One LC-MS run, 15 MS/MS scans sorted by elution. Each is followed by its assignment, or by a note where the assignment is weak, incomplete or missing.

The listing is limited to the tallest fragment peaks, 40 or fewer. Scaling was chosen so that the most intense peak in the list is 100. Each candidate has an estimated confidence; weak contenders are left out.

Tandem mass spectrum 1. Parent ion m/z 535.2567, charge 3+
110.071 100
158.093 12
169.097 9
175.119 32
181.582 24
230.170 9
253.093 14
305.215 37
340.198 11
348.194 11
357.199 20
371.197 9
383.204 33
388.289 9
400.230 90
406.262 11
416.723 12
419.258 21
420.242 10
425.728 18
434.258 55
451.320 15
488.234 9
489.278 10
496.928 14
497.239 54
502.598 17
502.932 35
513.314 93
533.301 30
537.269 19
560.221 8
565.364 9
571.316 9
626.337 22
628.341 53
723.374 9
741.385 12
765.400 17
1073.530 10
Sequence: [TMTpro]-EHS[Phospho]THDLPAGR - 80%; else [TMTpro]-EHST[Phospho]HDLPAGR - 15%
Protein match: Uncharacterized protein (PF3D7_0702500, Q8IC42)
Position in protein: 178-188
Species: Plasmodium falciparum
Assigned peaks, assuming the first:
- immonium H, 110.07
- y1-NH3, 158.09
- PA internal, 169.10
- y1, 175.12
- HD internal, 253.09
- whole tag, 305.22
- b4-H3PO4++, 371.20
- y7++, 383.20
- y4, 400.23
- a1, 406.26
- b1, 434.26
- b6-H3PO4++, 497.24
- parent-H3PO4+++, 502.60
- y5, 513.31
- b2, 571.32
- y6, 628.34
- b4-H3PO4, 741.39
- y7, 765.40

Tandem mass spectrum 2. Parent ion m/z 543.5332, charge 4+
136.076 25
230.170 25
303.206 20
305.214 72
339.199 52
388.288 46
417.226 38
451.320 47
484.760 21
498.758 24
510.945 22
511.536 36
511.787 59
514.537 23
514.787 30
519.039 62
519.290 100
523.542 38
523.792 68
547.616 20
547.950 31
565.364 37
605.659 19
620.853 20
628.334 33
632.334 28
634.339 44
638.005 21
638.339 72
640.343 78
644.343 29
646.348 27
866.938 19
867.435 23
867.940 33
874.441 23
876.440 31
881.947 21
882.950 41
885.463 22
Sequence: [TMTpro]-TRDSS[Phospho]YIRNENK[TMTpro] - 65%; else [TMTpro]-TRDS[Phospho]SYIRNENK[TMTpro] - 25%
Protein match: Cyclin-dependent kinases regulatory subunit (PF3D7_0105800, Q8I283)
Position in protein: 132-143
Species: Plasmodium falciparum
Assigned peaks, assuming the first:
- immonium Y, 136.08
- whole tag, 305.21
- b3++, 339.20
- b5-H3PO4++, 417.23
- y1, 451.32
- b6-H3PO4++, 498.76
- parent-H3PO4++++, 519.04
- parent-H3PO4++++ 13C, 519.29
- y2, 565.36
- y7++, 620.85
- y11-H2O++, 874.44

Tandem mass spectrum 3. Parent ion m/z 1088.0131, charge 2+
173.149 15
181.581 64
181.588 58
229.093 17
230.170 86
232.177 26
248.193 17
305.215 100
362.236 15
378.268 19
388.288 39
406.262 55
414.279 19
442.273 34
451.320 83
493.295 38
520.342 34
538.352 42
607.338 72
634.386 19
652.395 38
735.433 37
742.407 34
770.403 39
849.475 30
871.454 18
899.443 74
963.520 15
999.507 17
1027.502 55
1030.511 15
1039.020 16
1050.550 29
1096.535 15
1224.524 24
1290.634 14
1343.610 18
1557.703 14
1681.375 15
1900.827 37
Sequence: [TMTpro]-TSNYEQSNNT[Phospho]NSK[TMTpro] - 85%; else [TMTpro]-TSNYEQSNNTNS[Phospho]K[TMTpro] - 15%
Molecular formula: C74[13C]14H142N21[15N]4O36P
Precursor mass error: -1.0 ppm
Share of listed intensity explained: 63%
Bond coverage: 9 of 12
Protein match: Zinc finger protein, putative (PF3D7_0308100, O77322)
Position in protein: 1049-1061
Species: Plasmodium falciparum
Assigned peaks, assuming the first:
- NN internal, 229.09
- whole tag, 305.22
- a1, 378.27
- b1, 406.26
- y1, 451.32
- b2, 493.30
- y2-H2O, 520.34
- y2, 538.35
- b3, 607.34
- y3-H2O, 634.39
- y3, 652.40
- y4-H3PO4, 735.43
- a4, 742.41
- b4, 770.40
- y5-H3PO4, 849.48
- a5, 871.45
- b5, 899.44
- y6-H3PO4, 963.52
- a6, 999.51
- b6, 1027.50
- parent-H3PO4++, 1039.02
- y7-H3PO4, 1050.55

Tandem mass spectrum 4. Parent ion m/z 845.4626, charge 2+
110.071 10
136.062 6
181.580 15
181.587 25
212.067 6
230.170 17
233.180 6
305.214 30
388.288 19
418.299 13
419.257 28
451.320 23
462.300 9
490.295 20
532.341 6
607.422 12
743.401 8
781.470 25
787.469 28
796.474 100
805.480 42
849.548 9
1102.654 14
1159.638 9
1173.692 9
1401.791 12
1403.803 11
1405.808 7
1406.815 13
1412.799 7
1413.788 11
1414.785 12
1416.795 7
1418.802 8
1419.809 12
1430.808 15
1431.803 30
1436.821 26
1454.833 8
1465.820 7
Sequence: [TMTpro]-NAPSS[Phospho]IERK[TMTpro] - 65%; else [TMTpro]-NAPS[Phospho]SIERK[TMTpro] - 30%
Protein match: RRM domain-containing protein (PF3D7_0617300, C6KT14)
Position in protein: 23-31
Species: Plasmodium falciparum
Assigned peaks, assuming the first:
- whole tag, 305.21
- b1, 419.26
- y1, 451.32
- a2, 462.30
- b2, 490.30
- y2, 607.42
- b5-H3PO4, 743.40
- parent-H3PO4++, 796.47
- y4, 849.55
- y7-H3PO4, 1102.65
- y8-H3PO4, 1173.69

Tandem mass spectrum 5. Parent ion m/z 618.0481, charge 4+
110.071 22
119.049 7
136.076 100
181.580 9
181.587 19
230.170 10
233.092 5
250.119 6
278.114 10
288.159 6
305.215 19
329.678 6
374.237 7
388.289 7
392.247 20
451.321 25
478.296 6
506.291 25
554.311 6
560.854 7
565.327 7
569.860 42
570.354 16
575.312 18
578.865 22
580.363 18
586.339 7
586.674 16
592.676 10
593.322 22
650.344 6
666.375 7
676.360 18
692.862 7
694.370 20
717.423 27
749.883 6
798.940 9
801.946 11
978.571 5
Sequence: [TMTpro]-SNSTYNYNSS[Phospho]HIHEK[TMTpro] - 45%; else [TMTpro]-SNSTYNYNS[Phospho]SHIHEK[TMTpro] - 40%; else [TMTpro]-SNSTYNY[Phospho]NSSHIHEK[TMTpro] - 5%
Protein match: Multidrug resistance-associated protein 1 (PF3D7_0112200, Q9U0N4)
Position in protein: 611-625
Species: Plasmodium falciparum
Assigned peaks, assuming the first:
- immonium H, 110.07
- immonium Y, 136.08
- YN-CO internal, 250.12
- YN internal, 278.11
- whole tag, 305.22
- b1, 392.25
- y1, 451.32
- a2, 478.30
- b2, 506.29
- a3, 565.33
- b3-H2O, 575.31
- y2, 580.36
- b3, 593.32
- a4, 666.38
- b4-H2O, 676.36
- b4, 694.37
- y3, 717.42

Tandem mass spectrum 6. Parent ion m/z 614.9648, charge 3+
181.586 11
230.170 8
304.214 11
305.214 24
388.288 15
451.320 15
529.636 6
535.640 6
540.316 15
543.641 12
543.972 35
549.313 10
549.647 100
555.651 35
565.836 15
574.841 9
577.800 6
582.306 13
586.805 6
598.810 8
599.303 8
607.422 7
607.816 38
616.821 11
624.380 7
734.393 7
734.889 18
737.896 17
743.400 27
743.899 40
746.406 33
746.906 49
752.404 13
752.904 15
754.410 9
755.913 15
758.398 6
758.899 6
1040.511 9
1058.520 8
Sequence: [TMTpro]-YRS[Phospho]SY[Phospho]DRK[TMTpro] - 30%; else [TMTpro]-YRS[Phospho]S[Phospho]YDRK[TMTpro] - 25%; else [TMTpro]-YRSS[Phospho]Y[Phospho]DRK[TMTpro] - 20%; else [TMTpro]-Y[Phospho]RS[Phospho]SYDRK[TMTpro] - 5%; else other - 20%
Protein match: Serine/arginine-rich splicing factor 12 (PF3D7_0503300, Q8I468)
Position in protein: 148-155
Species: Plasmodium falciparum
Assigned peaks, assuming the first:
- y2++, 304.21
- whole tag, 305.21
- y1, 451.32
- parent-H3PO4+++, 582.31
- y2, 607.42
- b2, 624.38

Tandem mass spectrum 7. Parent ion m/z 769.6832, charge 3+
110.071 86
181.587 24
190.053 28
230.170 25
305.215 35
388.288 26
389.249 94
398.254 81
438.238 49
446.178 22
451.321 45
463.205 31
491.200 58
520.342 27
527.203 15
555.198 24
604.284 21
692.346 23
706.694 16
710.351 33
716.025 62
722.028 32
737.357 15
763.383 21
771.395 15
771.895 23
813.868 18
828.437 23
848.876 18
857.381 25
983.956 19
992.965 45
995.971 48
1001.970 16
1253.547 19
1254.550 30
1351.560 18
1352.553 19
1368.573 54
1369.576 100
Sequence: [Acetyl]-M[Oxidation]NNHIC[Carbamidomethyl]AFRDDTRS[Phospho]K[TMTpro] - 75%; else [Acetyl]-M[Oxidation]NNHIC[Carbamidomethyl]AFRDDT[Phospho]RSK[TMTpro] - 15%
Protein match: Palmitoyltransferase (PF3D7_1121000, Q8IIF7)
Position in protein: 1-15
Species: Plasmodium falciparum
Assigned peaks, assuming the first:
- immonium H, 110.07
- b1, 190.05
- whole tag, 305.22
- y4-H3PO4++, 389.25
- y4++, 438.24
- y1, 451.32
- b4-CH4SO, 491.20
- y2-H3PO4, 520.34
- a4, 527.20
- b4, 555.20
- b5-CH4SO, 604.28
- y10-H3PO4++, 771.40
- y10-H3PO4++ 13C, 771.90
- b10-CH4SO, 1253.55
- b10-CH4SO 13C, 1254.55
- b11-CH4SO, 1368.57

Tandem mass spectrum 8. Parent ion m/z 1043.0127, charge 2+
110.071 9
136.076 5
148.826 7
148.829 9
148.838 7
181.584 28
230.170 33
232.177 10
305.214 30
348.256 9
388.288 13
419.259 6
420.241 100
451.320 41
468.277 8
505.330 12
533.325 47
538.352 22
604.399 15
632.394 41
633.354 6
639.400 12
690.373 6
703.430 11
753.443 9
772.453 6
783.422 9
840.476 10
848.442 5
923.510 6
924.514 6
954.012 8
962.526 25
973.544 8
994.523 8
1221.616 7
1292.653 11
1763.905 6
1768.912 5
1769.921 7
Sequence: [TMTpro]-DIVAS[Phospho]NNM[Oxidation]SNTSK[TMTpro] - 98%
Molecular formula: C70[13C]14H144N19[15N]4O33PS
Precursor mass error: +0.1 ppm
Share of listed intensity explained: 59%
Bond coverage: 9 of 12
Protein match: Polyadenylate-binding protein-interacting protein 1, putative (PF3D7_1107300, Q8IIS9)
Position in protein: 1756-1768
Species: Plasmodium falciparum
Assigned peaks:
- whole tag, 305.21
- b1, 420.24
- y1, 451.32
- a2, 505.33
- b2, 533.33
- y2, 538.35
- a3, 604.40
- b3, 632.39
- y3, 639.40
- b4, 703.43
- y4, 753.44
- b5-H3PO4, 772.45
- y5, 840.48
- y6-CH4SO, 923.51
- y6-CH4SO 13C, 924.51

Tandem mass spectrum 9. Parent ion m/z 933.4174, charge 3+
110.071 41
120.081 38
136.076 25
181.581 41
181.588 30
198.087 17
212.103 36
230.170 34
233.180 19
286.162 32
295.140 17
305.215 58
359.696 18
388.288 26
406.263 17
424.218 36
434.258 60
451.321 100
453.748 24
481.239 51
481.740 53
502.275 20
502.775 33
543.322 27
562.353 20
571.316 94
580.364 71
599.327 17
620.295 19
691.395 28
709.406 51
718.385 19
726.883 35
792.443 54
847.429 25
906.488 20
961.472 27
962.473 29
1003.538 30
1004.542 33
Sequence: [TMTpro]-EHFENYNTNDEPNT[Phospho]EEK[TMTpro] - 99%
Molecular formula: C104[13C]14H175N26[15N]4O46P
Precursor mass error: -2.2 ppm
Share of listed intensity explained: 80%
Bond coverage: 8 of 16
Protein match: Cation transporting P-ATPase (PF3D7_0504000, Q8I461)
Position in protein: 1262-1278
Species: Plasmodium falciparum
Assigned peaks:
- immonium H, 110.07
- immonium F, 120.08
- immonium Y, 136.08
- PN internal, 212.10
- b2++, 286.16
- whole tag, 305.22
- b3++, 359.70
- a1, 406.26
- b4++, 424.22
- b1, 434.26
- y1, 451.32
- y5-H3PO4++, 453.75
- b5++, 481.24
- b5++ 13C, 481.74
- y6-H3PO4++, 502.28
- a2, 543.32
- y2-H2O, 562.35
- b2, 571.32
- y2, 580.36
- y3-H2O, 691.40
- y3, 709.41
- b3, 718.39
- y4-H3PO4, 792.44
- b4, 847.43
- y5-H3PO4, 906.49
- b5, 961.47
- b5 13C, 962.47
- y6-H3PO4, 1003.54
- y6-H3PO4 13C, 1004.54

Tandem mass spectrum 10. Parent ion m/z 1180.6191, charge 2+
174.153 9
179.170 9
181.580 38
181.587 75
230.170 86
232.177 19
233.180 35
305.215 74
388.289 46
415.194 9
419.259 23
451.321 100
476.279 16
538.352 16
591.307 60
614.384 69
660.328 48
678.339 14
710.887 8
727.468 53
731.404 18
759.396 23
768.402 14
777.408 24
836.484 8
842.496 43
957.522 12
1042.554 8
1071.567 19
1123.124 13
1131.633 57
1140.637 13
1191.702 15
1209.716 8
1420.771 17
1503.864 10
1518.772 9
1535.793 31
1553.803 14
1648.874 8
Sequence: [TMTpro]-NGDS[Phospho]VK[TMTpro]NDDIYK[TMTpro] - 99%
Molecular formula: C81[13C]21H166N19[15N]6O35P
Precursor mass error: -0.3 ppm
Share of listed intensity explained: 62%
Bond coverage: 10 of 11
Protein match: Probable cytosolic iron-sulfur protein assembly protein CIAO1 homolog (PF3D7_1209400, Q8I5V5)
Position in protein: 234-245
Species: Plasmodium falciparum
Assigned peaks:
- whole tag, 305.22
- b1, 419.26
- y1, 451.32
- b2, 476.28
- b3, 591.31
- y2, 614.38
- b4-H3PO4, 660.33
- b8-H3PO4++, 710.89
- y3, 727.47
- b5-H3PO4, 759.40
- b9-H3PO4++, 768.40
- K[TMTpro]NDD internal, 777.41
- y9-H3PO4++, 836.48
- y4, 842.50
- y5, 957.52
- y6, 1071.57
- parent-H3PO4++, 1131.63
- b6-H3PO4, 1191.70
- b8-H3PO4, 1420.77
- y7, 1503.86
- b9-H3PO4, 1535.79
- b10-H3PO4, 1648.87

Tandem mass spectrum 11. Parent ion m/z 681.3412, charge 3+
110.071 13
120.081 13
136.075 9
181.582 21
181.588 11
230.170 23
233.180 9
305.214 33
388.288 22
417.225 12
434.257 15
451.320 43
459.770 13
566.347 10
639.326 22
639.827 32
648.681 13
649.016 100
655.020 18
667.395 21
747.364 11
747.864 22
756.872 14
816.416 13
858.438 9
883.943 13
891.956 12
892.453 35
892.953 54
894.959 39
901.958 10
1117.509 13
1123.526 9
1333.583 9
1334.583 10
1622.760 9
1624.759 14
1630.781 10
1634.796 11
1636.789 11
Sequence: [TMTpro]-EERNIFS[Phospho]DTDK[TMTpro] - 99%
Molecular formula: C72[13C]14H139N18[15N]4O32P
Precursor mass error: +0.2 ppm
Share of listed intensity explained: 30%
Bond coverage: 5 of 10
Protein match: Uncharacterized protein (PF3D7_1464500, Q8IKJ2)
Position in protein: 1491-1501
Species: Plasmodium falciparum
Assigned peaks:
- immonium F, 120.08
- whole tag, 305.21
- b4++, 417.23
- b1, 434.26
- y1, 451.32
- y2, 566.35
- b8-H3PO4++, 639.33
- b8-H3PO4++ 13C, 639.83
- parent-H3PO4+++, 648.68
- y3, 667.40
- b10-H3PO4++, 747.36
- b4-NH3, 816.42

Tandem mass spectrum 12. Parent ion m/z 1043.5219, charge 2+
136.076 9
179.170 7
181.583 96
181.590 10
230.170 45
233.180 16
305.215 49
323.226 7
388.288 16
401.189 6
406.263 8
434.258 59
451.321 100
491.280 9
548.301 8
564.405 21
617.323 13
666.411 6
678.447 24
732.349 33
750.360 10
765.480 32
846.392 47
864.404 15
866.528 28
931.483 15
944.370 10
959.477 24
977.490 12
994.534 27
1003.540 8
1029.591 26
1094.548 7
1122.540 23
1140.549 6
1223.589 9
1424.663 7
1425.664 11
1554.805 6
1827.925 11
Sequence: [TMTpro]-EGGS[Phospho]DNIYTSNIK[TMTpro] - 98%
Molecular formula: C74[13C]14H143N18[15N]4O33P
Precursor mass error: +0.8 ppm
Share of listed intensity explained: 67%
Bond coverage: 10 of 12
Protein match: Uncharacterized protein (PF3D7_0212500, O96205)
Position in protein: 3169-3181
Species: Plasmodium falciparum
Assigned peaks:
- immonium Y, 136.08
- whole tag, 305.22
- a1, 406.26
- b1, 434.26
- y1, 451.32
- b2, 491.28
- b3, 548.30
- y2, 564.41
- b4-H3PO4, 617.32
- y3, 678.45
- b5-H3PO4, 732.35
- y4, 765.48
- b6-H3PO4, 846.39
- y5, 866.53
- b6, 944.37
- b7-H3PO4, 959.48
- parent-H3PO4++, 994.53
- y6, 1029.59
- b8-H3PO4, 1122.54
- b9-H3PO4, 1223.59
- b11-H3PO4, 1424.66
- b11-H3PO4 13C, 1425.66
- y12-H3PO4, 1554.81

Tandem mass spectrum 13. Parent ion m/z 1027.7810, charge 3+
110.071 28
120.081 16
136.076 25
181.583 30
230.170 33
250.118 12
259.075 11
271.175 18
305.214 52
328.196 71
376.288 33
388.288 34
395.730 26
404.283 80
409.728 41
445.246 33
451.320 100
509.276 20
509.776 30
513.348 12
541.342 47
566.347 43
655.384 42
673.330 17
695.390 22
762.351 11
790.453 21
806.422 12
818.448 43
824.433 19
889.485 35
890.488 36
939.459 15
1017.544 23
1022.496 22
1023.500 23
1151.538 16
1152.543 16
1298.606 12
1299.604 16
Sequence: [TMTpro]-VHNYAQM[Oxidation]EDNYFET[Phospho]DEEDK[TMTpro] - 99%
Molecular formula: C117[13C]14H192N27[15N]4O50PS
Precursor mass error: -1.0 ppm
Share of listed intensity explained: 83%
Bond coverage: 11 of 18
Protein match: Chromodomain-helicase-DNA-binding protein 1 homolog, putative (PF3D7_1023900, Q8IJG6)
Position in protein: 928-946
Species: Plasmodium falciparum
Assigned peaks:
- immonium H, 110.07
- immonium F, 120.08
- immonium Y, 136.08
- b2++, 271.18
- whole tag, 305.21
- b3++, 328.20
- a1, 376.29
- b1, 404.28
- b4++, 409.73
- b5++, 445.25
- y1, 451.32
- b6++, 509.28
- a2, 513.35
- b2, 541.34
- y2, 566.35
- b3, 655.38
- y3, 695.39
- a4, 790.45
- y4-H2O, 806.42
- b4, 818.45
- y4, 824.43
- b5, 889.49
- b5 13C, 890.49
- y5, 939.46
- b6, 1017.54
- y6-H3PO4, 1022.50
- y6-H3PO4 13C, 1023.50
- y7-H3PO4, 1151.54
- y7-H3PO4 13C, 1152.54
- y8-H3PO4, 1298.61
- y8-H3PO4 13C, 1299.60

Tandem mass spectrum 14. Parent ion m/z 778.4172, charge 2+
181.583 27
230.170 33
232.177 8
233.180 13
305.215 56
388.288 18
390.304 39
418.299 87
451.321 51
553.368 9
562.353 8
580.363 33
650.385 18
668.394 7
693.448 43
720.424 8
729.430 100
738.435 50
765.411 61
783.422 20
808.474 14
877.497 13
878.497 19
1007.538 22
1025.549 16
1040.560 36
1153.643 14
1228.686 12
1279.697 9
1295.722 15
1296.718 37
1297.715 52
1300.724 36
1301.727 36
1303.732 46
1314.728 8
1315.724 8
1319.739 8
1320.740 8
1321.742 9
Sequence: [TMTpro]-LYS[Phospho]DIEK[TMTpro] - 99%
Molecular formula: C55[13C]14H113N10[15N]4O23P
Precursor mass error: +0.4 ppm
Share of listed intensity explained: 55%
Bond coverage: 5 of 6
Protein match: LEM3/CDC50 family protein, putative (PF3D7_1029400, Q8IJB1)
Position in protein: 67-73
Species: Plasmodium falciparum
Assigned peaks:
- whole tag, 305.22
- a1, 390.30
- b1, 418.30
- y1, 451.32
- a2, 553.37
- y2-H2O, 562.35
- y2, 580.36
- b3-H3PO4, 650.39
- y3, 693.45
- parent-H3PO4++, 729.43
- b4-H3PO4, 765.41
- y4, 808.47
- y5-H3PO4, 877.50
- b5-H3PO4, 878.50
- b6-H3PO4, 1007.54
- y6-H3PO4, 1040.56

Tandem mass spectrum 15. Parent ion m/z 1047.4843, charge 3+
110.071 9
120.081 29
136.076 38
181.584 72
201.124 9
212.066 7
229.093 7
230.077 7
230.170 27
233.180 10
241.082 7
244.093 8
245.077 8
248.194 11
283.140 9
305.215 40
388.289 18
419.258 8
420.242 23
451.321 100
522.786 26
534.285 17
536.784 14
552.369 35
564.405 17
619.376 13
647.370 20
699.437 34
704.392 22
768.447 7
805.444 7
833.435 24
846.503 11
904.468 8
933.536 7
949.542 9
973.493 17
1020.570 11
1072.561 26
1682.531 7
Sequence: [TMTpro]-DNLGEAS[Phospho]VVS[Phospho]NVNENNSSFFTK[TMTpro] - 95%
Molecular formula: C116[13C]14H206N30[15N]4O51P2
Precursor mass error: -2.8 ppm
Share of listed intensity explained: 59%
Bond coverage: 12 of 21
Protein match: Uncharacterized protein (PF3D7_1124300, Q8IIC0)
Position in protein: 29-50
Species: Plasmodium falciparum
Assigned peaks:
- immonium F, 120.08
- NN internal, 229.09
- NE internal, 244.09
- whole tag, 305.22
- b1, 420.24
- y1, 451.32
- b2, 534.29
- y2, 552.37
- a3, 619.38
- b3, 647.37
- y3, 699.44
- b4, 704.39
- a5, 805.44
- b5, 833.44
- y4, 846.50
- b6, 904.47
- y5, 933.54
- b7-H3PO4, 973.49
- y6, 1020.57
- b8-H3PO4, 1072.56

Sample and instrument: Source organism: Plasmodium falciparum 3D7. Sample conditions: strain: 3D7; material: schizonts; treatment: compound 2 for 2 h then washout for 15 min; extract: phosphopeptides (SMOAC TiO2 and Fe-NTA), high pH reversed-phase fraction; tmt mix: PKG-GFP control, pkg T695A and pkg T695E lines (rapamycin treated), 3 biological x 2 technical replicates; fraction: 4. Peptides were generated by digestion with trypsin. Instrument used: Orbitrap Eclipse. Fragmentation used: HCD.